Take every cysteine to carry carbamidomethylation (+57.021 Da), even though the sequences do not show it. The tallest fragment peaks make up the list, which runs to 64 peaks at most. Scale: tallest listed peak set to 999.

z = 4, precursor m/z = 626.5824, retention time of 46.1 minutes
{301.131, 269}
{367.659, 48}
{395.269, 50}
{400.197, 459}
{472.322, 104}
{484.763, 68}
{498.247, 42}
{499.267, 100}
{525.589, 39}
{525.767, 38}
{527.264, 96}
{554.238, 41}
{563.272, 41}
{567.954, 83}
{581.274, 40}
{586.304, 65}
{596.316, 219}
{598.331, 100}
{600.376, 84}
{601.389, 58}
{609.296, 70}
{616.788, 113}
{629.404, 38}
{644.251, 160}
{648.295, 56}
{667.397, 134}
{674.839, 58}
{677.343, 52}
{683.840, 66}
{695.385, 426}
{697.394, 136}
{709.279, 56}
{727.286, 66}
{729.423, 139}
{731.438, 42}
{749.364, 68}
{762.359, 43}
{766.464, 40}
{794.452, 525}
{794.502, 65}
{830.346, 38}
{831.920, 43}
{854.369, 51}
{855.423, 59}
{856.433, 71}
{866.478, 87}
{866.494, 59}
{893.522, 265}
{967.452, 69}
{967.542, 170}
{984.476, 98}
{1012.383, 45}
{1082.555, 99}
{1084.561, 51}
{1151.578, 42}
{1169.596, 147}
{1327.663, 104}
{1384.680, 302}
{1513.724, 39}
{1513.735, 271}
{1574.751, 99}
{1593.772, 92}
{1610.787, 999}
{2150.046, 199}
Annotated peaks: 301.131 is b2, 400.197 is b3, 472.322 is y4, 596.316 is b5, 600.376 is y5, 683.840 is y13-H2O++, 695.385 is b6, 729.423 is y6, 766.464 is a7, 794.452 is b7, 855.423 is y16++, 866.478 is y7, 893.522 is b8, 1082.555 is y9, 1151.578 is y10-H2O, 1169.596 is y10, 1327.663 is y12, 1384.680 is y13, 1513.724 is y14, 1610.787 is y15
Peptide call: YHVPVVVVPEGSASDTHEQAILR, confident
Error: +5.5 ppm | Intensity explained: 57% | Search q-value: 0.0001 | Protein match: Dolichyl-diphosphooligosaccharide--protein glycosyltransferase subunit 2 (RPN2, P04844) | Species: Homo sapiens | Order taken from the database: Y1-H2, P4-V5, S12-A13, D15-T16, A20-R23

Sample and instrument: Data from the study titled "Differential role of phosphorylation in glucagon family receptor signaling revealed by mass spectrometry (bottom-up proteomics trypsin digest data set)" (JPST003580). The sample was taken from Homo sapiens. Experimental condition: strain: FreeStyle 293-F; material: cells; treatment: vehicle (DMSO); time: 10 min. Digestion protease: trypsin.